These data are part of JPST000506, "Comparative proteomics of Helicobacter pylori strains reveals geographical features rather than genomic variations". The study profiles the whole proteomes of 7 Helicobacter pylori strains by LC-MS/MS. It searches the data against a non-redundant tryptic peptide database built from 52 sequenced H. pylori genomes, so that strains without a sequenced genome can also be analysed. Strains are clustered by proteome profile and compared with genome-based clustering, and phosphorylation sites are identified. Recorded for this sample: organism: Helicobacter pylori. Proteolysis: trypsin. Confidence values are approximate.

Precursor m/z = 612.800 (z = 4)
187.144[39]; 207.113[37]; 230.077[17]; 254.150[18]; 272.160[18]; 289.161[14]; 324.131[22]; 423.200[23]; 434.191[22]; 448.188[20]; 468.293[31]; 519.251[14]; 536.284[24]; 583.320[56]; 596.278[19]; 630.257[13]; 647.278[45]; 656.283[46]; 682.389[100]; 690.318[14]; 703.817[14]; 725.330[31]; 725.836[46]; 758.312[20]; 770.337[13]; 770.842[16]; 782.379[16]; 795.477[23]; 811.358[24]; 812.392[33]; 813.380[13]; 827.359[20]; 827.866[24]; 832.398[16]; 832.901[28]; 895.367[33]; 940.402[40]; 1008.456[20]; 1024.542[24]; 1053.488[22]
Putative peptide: AYEHEQHISESIN[+0.9840]NIVDHAIK 70% / AYEHEQHISESINN[+0.9840]IVDHAIK 25%
Too few site-determining ions to place the modification firmly.
Protein: Bacterial non-heme ferritin (ftnA, P52093); Measured neutral mass: 2447.171 Da
Fragment ions under the best match:
- y4, 468.293
- y5, 583.320
- y6, 682.389
- y7, 795.477
- y9, 1024.542
- b5, 630.257
- b6, 758.312
- b7, 895.367
- b7²⁺, 448.188
- b8, 1008.456
- b11²⁺, 656.283
- b13²⁺, 770.337
- b14²⁺, 827.359
- b11-H2O²⁺, 647.278
- b12-H2O²⁺, 703.817
- a2, 207.113
- internal-N[+0.9840]N, 230.077
- internal-DHA, 324.131
- internal-VDHA, 423.200
- b13²⁺ isotope, 770.842
- b14²⁺ isotope, 827.866